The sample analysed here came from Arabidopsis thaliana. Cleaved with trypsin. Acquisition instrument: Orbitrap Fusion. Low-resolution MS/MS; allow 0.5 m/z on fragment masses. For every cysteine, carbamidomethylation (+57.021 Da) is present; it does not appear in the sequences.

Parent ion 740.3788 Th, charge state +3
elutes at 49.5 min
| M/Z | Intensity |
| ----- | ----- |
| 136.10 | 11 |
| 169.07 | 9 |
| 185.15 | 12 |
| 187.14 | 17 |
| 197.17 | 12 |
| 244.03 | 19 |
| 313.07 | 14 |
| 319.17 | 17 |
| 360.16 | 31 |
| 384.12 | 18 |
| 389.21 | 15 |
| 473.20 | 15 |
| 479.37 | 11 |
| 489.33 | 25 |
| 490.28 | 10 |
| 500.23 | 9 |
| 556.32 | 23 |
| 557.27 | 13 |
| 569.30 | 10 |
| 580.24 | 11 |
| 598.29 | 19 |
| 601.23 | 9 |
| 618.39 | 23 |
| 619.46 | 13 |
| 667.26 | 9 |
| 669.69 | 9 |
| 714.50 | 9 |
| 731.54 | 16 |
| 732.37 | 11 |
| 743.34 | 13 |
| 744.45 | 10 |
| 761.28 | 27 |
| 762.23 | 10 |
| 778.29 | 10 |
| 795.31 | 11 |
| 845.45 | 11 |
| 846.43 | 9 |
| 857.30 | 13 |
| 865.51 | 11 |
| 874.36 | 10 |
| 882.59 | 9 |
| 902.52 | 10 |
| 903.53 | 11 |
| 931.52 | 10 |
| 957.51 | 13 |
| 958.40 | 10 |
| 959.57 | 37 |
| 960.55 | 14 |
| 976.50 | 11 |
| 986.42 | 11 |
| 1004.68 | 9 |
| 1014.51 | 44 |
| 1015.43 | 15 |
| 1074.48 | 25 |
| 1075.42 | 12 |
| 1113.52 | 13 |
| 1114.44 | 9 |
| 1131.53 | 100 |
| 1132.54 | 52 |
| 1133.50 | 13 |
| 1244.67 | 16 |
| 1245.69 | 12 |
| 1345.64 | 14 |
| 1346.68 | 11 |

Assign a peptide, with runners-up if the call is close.
DQSAPVYITIGDGGNIEGLATK - confident

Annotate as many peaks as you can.
319.17 y3
489.33 y5
618.39 y6
731.54 y7
845.45 y8
902.52 y9
959.57 y10
1074.48 y11
1131.53 y12
1244.67 y13
1345.64 y14
244.03 b2
598.29 b6
761.28 b7
874.36 b8
986.42 b20^2
1113.52 y12-H2O
313.07 b3-H2O
384.12 b4-H2O
580.24 b6-H2O
743.34 b7-H2O
957.51 b9-H2O
136.10 Imm-Y
490.28 y5 isotope
762.23 b7 isotope
960.55 y10 isotope
1075.42 y11 isotope
1114.44 y12-H2O isotope
1132.54 y12 isotope
1245.69 y13 isotope
1346.68 y14 isotope

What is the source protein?
Purple acid phosphatase 10 (PAP10, Q9SIV9), residues 382 to 403; number of other genes with the same peptide: 2.

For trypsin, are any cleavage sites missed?
None.